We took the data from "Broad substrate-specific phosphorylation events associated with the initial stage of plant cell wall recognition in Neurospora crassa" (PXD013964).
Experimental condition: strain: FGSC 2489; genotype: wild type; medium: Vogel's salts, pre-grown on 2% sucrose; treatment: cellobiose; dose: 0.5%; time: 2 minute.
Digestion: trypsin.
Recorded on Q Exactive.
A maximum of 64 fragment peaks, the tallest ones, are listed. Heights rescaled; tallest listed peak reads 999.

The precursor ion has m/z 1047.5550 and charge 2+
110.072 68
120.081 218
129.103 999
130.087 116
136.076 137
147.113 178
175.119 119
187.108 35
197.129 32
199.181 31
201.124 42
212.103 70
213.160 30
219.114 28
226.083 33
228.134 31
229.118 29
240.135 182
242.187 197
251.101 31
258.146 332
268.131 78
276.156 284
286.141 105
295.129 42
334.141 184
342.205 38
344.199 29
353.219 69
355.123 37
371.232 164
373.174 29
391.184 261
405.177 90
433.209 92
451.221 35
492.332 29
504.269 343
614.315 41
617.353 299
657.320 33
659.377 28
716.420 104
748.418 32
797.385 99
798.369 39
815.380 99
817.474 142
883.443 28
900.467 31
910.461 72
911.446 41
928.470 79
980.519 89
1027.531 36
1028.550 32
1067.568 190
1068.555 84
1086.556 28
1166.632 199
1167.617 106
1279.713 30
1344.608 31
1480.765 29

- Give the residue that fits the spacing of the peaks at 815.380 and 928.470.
  Observed difference: 113.090. Matching residue: leucine or isoleucine (L/I). Residue mass: 113.084.

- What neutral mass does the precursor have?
  The m/z less the proton mass (1.00728), all multiplied by 2, is 2093.095 Da.

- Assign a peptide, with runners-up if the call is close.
  LKENESNIVSYTVLLDEK 99%

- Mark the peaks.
  129.103 is y1-18; 130.087 is y1-17; 136.076 is immonium Y; 147.113 is y1; 187.108 is int VS; 201.124 is int TV; 213.160 is int IV; 228.134 is int NI; 229.118 is int LD; 242.187 is b2; 251.101 is int SY; 258.146 is y2-18; 276.156 is y2; 342.205 is int LLD; 353.219 is b3-18; 371.232 is b3; 373.174 is y3-18; 391.184 is y3; 451.221 is int VSYT; 504.269 is y4; 614.315 is b5; 617.353 is y5; 716.420 is y6; 797.385 is b7-18; 798.369 is b7-17; 815.380 is b7; 817.474 is y7; 910.461 is b8-18; 911.446 is b8-17; 928.470 is b8; 980.519 is y8; 1027.531 is b9; 1067.568 is y9; 1166.632 is y10; 1279.713 is y11; 1480.765 is y13

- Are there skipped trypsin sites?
  1 found, after K2.

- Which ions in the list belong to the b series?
  b2, b3, b5, b7, b8 and b9.

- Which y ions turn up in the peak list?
  y1, y2, y3, y4, y5, y6, y7, y8, y9, y10, y11 and y13.

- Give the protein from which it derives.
  HMA domain-containing protein (NCU03368, Q1K4Z9), residues 29 to 46.